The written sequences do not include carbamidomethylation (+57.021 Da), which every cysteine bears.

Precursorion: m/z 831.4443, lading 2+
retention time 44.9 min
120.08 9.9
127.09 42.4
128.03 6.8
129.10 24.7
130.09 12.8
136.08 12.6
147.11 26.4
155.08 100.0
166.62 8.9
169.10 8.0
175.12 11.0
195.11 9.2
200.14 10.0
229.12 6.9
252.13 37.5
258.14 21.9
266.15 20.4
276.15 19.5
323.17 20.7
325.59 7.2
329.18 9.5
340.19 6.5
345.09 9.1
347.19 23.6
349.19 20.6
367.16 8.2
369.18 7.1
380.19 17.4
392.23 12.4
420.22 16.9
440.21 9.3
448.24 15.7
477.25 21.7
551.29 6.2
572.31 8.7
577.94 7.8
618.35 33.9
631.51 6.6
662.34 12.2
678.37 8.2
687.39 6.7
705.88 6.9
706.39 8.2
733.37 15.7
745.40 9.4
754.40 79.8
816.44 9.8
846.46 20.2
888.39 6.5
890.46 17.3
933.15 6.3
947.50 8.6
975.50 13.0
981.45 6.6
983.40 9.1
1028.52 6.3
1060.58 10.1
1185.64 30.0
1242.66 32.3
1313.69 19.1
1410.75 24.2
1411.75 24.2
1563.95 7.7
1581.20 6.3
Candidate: PGPPAGPLEIN(+0.98)GLTAEK 0.99
Modified residues: deamidation on N11 | Elemental formula: C74H120N18O25 | Precursor error: +4.1 ppm | Intensity explained: 75% | Bonds covered: 13 of 16 | Protein's organism: Homo sapiens | Neutral mass: 1660.874 Da | Order not shown by the fragments: P1-G2, P7-L8, G12-L13
Peak assignments: 127.09 a2+, 129.10 y1-H2O+, 130.09 y1-NH3+, 147.11 y1+, 155.08 b2+, 169.10 internal PA, 195.11 internal PP, 229.12 internal IN(+0.98), 252.13 b3+, 258.14 y2-H2O+, 266.15 internal PPA, 276.15 y2+, 323.17 internal GPPA, 329.18 y3-H2O+, 340.19 internal PLE, 347.19 y3+, 349.19 b4+, 392.23 a5+, 420.22 b5+, 448.24 y4+, 477.25 b6+, 618.35 y6+, 687.39 b8+, 705.88 y14++, 733.37 y7+, 745.40 y15-H2O++, 754.40 y15++, 846.46 y8+, 975.50 y9+, 1185.64 y11+, 1242.66 y12+, 1313.69 y13+, 1410.75 y14+, 1411.75 y14+ isotope

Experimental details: Source organism: Homo sapiens. Sample conditions: clinical group: histologically normal; time: adult; material: heart; extract: basic reversed-phase peptide fractionation; method: basic reversed-phase fractionation, LTQ Orbitrap Velos; fraction: 07. The peptides result from digestion with trypsin. Fragmentation = HCD.